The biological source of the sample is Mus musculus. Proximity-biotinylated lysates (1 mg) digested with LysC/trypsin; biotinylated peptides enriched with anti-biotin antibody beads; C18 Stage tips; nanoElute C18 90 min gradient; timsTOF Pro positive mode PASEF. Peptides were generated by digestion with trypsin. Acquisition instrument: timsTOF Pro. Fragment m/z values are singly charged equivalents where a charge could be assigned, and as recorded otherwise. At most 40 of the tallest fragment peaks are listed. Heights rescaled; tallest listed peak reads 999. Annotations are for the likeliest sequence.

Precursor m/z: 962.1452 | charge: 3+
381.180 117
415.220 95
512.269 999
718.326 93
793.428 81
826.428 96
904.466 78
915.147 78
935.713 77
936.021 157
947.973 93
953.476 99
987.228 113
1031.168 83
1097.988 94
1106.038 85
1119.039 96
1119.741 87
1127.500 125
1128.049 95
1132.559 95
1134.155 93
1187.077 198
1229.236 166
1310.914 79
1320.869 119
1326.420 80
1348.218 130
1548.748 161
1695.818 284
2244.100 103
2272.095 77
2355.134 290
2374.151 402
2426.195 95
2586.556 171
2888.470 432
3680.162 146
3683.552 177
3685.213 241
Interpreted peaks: 415.220 is y4+, 512.269 is y5+, 718.326 is b13++, 953.476 is b17-NH3++, 1128.049 is b20-NH3++, 1187.077 is b21++, 1548.748 is b14+, 1695.818 is b15+, 2244.100 is a20+, 2272.095 is b20+, 2355.134 is b21-H2O+
Call: ESHAHFSTPQALELFLNYSVTPPGEI
Confidence in the match: tentative
Observed mass: 2883.414 Da